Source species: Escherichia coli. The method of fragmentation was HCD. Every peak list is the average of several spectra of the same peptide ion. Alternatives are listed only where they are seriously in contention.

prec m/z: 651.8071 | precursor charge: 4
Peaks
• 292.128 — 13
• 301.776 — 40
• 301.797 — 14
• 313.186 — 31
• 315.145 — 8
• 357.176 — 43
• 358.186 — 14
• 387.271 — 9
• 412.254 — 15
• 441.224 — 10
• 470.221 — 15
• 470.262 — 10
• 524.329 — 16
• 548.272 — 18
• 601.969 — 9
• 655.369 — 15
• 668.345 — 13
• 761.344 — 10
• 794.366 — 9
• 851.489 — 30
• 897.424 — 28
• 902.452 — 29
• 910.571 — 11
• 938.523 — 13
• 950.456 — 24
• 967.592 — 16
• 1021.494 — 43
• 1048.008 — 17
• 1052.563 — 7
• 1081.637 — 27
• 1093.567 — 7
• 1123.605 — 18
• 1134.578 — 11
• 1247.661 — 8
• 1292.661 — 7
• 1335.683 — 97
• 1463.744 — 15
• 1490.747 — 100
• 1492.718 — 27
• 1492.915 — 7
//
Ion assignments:
y3	387.271
y4	524.329
y5	655.369
y7	851.489
y8	938.523
y9	1052.563
y10	1123.605
y12	1335.683
y12(2+)	668.345
y13	1463.744
y16(2+)	902.452
y16(3+)	601.969
b5-17	470.221
Likeliest peptide: TEAKGAY(ph)PGWQPDANSPVMHLVR (0.55) or T(ph)EAKGAYPGWQPDANSPVMHLVR (0.30)
The doubt is over which residue is modified.
Protein's organism: Escherichia coli